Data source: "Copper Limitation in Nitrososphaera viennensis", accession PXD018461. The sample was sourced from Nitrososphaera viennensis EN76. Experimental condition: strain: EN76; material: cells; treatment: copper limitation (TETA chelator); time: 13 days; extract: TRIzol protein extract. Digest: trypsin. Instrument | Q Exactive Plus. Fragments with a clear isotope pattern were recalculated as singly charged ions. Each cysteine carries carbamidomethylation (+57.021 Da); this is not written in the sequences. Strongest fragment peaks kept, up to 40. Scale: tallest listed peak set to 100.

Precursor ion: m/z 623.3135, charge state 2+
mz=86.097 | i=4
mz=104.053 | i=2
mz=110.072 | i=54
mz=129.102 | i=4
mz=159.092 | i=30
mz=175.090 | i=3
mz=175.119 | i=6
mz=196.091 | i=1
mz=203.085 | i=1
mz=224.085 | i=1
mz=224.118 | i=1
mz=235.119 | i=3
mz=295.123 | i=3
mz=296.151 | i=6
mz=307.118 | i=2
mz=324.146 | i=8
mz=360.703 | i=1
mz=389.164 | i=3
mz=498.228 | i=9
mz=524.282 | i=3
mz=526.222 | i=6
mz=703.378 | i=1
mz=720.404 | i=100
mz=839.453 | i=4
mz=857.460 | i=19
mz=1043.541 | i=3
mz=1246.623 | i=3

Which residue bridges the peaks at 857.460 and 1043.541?
The gap equals 186.081 and corresponds to tryptophan (W), which has a residue mass of 186.079.

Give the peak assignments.
| m/z | ion |
|---|---|
| 175.119 | y1 +R |
| 524.282 | y4 +TFT |
| 720.404 | y6 +PV |
| 360.703 | y6++ |
| 857.460 | y7 +H |
| 1043.541 | y8 +W |
| 203.085 | b2 +MA |
| 389.164 | b3 +W |
| 526.222 | b4 +H |
| 703.378 | y6-NH3 |
| 839.453 | y7-H2O |
| 175.090 | a2 |
| 498.228 | a4 |
| 235.119 | int. HP |
| 296.151 | int. WH-CO |
| 324.146 | int. WH |
| 104.053 | immonium M |
| 110.072 | immonium H |
| 159.092 | immonium W |

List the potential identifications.
MAWHPVTFTR (99%)